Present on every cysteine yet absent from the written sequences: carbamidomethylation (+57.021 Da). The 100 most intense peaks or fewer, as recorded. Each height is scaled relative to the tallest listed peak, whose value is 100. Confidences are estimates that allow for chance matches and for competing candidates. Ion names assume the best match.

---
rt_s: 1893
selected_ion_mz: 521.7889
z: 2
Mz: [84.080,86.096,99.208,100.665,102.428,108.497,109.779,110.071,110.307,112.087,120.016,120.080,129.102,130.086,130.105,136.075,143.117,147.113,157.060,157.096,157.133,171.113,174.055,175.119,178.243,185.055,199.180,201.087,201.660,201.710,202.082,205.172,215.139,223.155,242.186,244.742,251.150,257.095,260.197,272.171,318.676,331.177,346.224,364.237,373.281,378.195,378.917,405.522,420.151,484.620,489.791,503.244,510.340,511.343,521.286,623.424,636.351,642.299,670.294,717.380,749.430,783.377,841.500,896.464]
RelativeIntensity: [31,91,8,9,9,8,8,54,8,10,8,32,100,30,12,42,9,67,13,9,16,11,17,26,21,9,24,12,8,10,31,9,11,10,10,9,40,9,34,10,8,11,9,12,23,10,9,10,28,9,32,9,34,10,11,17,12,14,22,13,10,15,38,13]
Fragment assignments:
mz,ion
147.11,y1 +K
260.20,y2 +L
373.28,y3 +L
510.34,y4 +H
623.42,y5 +I
841.50,y6 +W[Dioxidation]
202.08,b2 +SN
420.15,b3 +W[Dioxidation]
670.29,b5 +IH
783.38,b6 +L
896.46,b7 +L
129.10,y1-18
130.09,y1-17
242.19,y2-18
185.06,b2-17
642.30,a5
223.16,int IH-28
251.15,int IH
364.24,int IHL
84.08,K-17 immonium
86.10,L/I immonium
110.07,H immonium
130.11,y1-18 M+1
511.34,y4 M+1
Best candidate: SNW[Dioxidation]IHLLK
Assignment confidence: fairly confident, 90%
Chemical formula: C48H75N13O13 | Precursor error: +2.4 ppm | Matched intensity: 59% | Cleavages seen: 6 of 7 | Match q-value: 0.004 | Measured neutral mass: 1041.563 Da | Order not fixed by the main ion series: S1-N2

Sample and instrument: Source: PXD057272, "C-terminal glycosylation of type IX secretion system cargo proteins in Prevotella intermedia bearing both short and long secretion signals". The sample was sourced from Prevotella intermedia ATCC 25611 = DSM 20706. Sample details: strain: ATCC 25611; medium: brain-heart infusion and tryptic soy broth with hemin, vitamin K and cysteine; time: 24 h growth. Protein digestion was performed with trypsin. Instrument of acquisition: Orbitrap Fusion Lumos.